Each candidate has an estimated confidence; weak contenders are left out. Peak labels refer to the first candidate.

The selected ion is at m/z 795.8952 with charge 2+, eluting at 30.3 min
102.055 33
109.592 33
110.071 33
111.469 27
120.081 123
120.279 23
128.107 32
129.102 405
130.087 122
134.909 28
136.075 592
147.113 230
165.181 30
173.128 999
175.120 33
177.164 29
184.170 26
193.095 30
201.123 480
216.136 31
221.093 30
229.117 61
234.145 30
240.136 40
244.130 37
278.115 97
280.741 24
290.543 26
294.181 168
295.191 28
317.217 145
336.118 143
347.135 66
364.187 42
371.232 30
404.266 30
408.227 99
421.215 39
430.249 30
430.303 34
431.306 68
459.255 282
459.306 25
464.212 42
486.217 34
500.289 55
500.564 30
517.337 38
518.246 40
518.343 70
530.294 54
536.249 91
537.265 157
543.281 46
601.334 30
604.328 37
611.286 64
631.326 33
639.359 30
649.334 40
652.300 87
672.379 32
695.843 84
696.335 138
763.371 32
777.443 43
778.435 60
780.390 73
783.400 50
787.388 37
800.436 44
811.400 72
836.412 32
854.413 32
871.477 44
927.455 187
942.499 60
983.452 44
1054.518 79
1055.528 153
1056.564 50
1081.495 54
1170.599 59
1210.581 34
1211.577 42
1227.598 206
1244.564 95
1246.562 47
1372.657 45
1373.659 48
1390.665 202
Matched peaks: 147.11 y(1) +K | 294.18 y(2) +F | 408.23 y(3) +N | 537.27 y(4) +E | 652.30 y(5) +D | 780.39 y(6) +K | 927.46 y(7) +F | 1170.60 y(9) +DK | 1227.60 y(10) +G | 1390.67 y(11) +Y | 695.84 y(11)++ | 201.12 b(2) +SI | 364.19 b(3) +Y | 421.22 b(4) +G | 811.40 b(7) +DKF | 1054.52 b(9) +KD | 129.10 y(1)-H2O | 130.09 y(1)-NH3 | 763.37 y(6)-NH3 | 1210.58 y(10)-NH3 | 1372.66 y(11)-H2O | 1373.66 y(11)-NH3 | 173.13 a(2) | 783.40 a(7) | 787.39 prec-NH3++ | 216.14 internal DK-CO | 221.09 internal YG | 244.13 internal DK | 336.12 internal YGD | 404.27 internal KFK | 464.21 internal YGDK | 102.06 E immonium | 120.08 F immonium | 136.08 Y immonium | 1211.58 y(10)-NH3 isotope
Putative peptide: SIYGDKFKDENFK
How sure: 99%
Modified residues: none
Formula: C73H107N17O23
Matched intensity: 64%
Cleavages seen: 10 of 12
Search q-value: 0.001
Neutral mass: 1589.776 Da

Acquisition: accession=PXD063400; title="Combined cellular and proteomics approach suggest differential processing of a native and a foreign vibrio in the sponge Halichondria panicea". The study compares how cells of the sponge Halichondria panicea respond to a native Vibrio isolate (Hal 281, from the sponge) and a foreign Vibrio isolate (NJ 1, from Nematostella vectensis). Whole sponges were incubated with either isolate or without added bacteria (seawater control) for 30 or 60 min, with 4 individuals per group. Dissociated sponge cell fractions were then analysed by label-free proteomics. Sponge cells dissociated in Ca/Mg-free seawater with EDTA, lysed in urea/Triton buffer, SP3 clean-up, reduction/alkylation, trypsin/Lys-C digestion, C18 tip desalting; label-free LC-MS/MS on Q Exactive Plus, data-dependent acquisition. The sample: organism: Halichondria panicea; material: dissociated sponge cells. Cleavage enzyme: trypsin. Mass spectrometer Q Exactive Plus, fragmentation HCD.